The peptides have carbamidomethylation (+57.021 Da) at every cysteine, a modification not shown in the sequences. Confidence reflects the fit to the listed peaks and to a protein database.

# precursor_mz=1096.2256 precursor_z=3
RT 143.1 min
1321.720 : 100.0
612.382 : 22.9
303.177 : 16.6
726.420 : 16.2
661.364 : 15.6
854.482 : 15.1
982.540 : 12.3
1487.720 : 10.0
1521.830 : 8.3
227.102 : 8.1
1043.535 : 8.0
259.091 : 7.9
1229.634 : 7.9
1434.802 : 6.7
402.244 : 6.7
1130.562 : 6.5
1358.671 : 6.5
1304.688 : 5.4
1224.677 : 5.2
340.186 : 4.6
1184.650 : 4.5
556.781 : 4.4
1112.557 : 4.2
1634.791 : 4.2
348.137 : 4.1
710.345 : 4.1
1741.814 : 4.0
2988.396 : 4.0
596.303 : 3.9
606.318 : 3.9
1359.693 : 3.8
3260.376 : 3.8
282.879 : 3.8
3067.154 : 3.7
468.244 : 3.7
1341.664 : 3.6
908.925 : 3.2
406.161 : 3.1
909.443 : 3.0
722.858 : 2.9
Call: KLDLDNSGSLSVEEFMSLPELQQNPLVQR [confident, 99%]
Modifications: none | Formula: C142H232N38O49S | Theoretical neutral mass: 3285.6551 Da | Precursor error: -0.0 ppm | Explained intensity: 88% | Cleavages seen: 16 of 28 | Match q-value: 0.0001 | Neutral mass: 3285.655 Da | Order not shown by the fragments: K1-L10, E20-L21, P25-L26, Q28-R29
Identified fragments:
1321.720 : 100.0 = y11+
612.382 : 22.9 = y5+
303.177 : 16.6 = y2+
726.420 : 16.2 = y6+
661.364 : 15.6 = y11++
854.482 : 15.1 = y7+
982.540 : 12.3 = y8+
1487.720 : 10.0 = b14+
1521.830 : 8.3 = y13+
227.102 : 8.1 = internal PE
1043.535 : 8.0 = b10+
259.091 : 7.9 = internal EE
1229.634 : 7.9 = b12+
1434.802 : 6.7 = y12+
402.244 : 6.7 = y3+
1130.562 : 6.5 = b11+
1358.671 : 6.5 = b13+
1304.688 : 5.4 = y11-NH3+
1224.677 : 5.2 = y10+
340.186 : 4.6 = b3-NH3+
1184.650 : 4.5 = ?
556.781 : 4.4 = b11-H2O++
1112.557 : 4.2 = b11-H2O+
1634.791 : 4.2 = b15+
348.137 : 4.1 = ?
710.345 : 4.1 = internal PELQQN
1741.814 : 4.0 = ?
2988.396 : 4.0 = ?
596.303 : 3.9 = internal PELQQ
606.318 : 3.9 = b12-H2O++
1359.693 : 3.8 = ?
3260.376 : 3.8 = ?
282.879 : 3.8 = ?
3067.154 : 3.7 = ?
468.244 : 3.7 = internal PELQ
1341.664 : 3.6 = ?
908.925 : 3.2 = ?
406.161 : 3.1 = internal EEF
909.443 : 3.0 = ?
722.858 : 2.9 = ?

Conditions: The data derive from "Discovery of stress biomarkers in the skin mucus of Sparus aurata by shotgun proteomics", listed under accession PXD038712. Sample: Sparus aurata. Experimental condition: material: skin mucus; treatment: hypoxia. The digestion used trypsin. Recorded on Q Exactive.